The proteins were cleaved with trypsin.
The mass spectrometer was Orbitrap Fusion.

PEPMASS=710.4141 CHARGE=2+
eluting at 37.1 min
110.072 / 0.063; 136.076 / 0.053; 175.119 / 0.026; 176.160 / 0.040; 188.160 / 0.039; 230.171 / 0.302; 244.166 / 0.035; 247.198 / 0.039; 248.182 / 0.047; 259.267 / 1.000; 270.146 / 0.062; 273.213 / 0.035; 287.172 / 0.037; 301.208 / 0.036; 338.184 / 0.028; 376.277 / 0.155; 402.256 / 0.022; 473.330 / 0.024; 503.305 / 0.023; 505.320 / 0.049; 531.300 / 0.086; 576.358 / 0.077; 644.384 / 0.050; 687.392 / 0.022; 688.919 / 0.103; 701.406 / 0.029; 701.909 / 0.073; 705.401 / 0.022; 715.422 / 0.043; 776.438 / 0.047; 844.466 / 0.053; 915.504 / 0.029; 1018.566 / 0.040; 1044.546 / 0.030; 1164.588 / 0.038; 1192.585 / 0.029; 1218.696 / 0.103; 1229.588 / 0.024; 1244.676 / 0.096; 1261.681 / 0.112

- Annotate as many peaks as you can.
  [(376.277, "y1 +K(tmt)"), (505.320, "y2 +E"), (576.358, "y3 +A"), (705.401, "y4 +E"), (776.438, "y5 +A"), (1018.566, "y7 +EI"), (301.208, "b1 +(tmt)-A"), (402.256, "b2 +T"), (531.300, "b3 +E"), (644.384, "b4 +I"), (715.422, "b5 +A"), (844.466, "b6 +E"), (915.504, "b7 +A"), (1044.546, "b8 +E"), (687.392, "y4-18"), (273.213, "a1"), (503.305, "a3"), (701.406, "p-18^2+"), (230.171, "tag ion")]

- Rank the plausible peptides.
  (tmt)-ATEIAEAEK(tmt)
Probability correct: 0.90

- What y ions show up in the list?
  y1, y2, y3, y4, y5 and y7.

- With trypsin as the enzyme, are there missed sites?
  No site was missed.

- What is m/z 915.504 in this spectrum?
  Peak at m/z 915.504, assigned b7: the first 7 residues (ATEIAEA), charge 1+.

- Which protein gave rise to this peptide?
  Probable D-serine dehydratase (dsdA, P54555), residues 45 to 53; it is shared, with other genes numbering 1.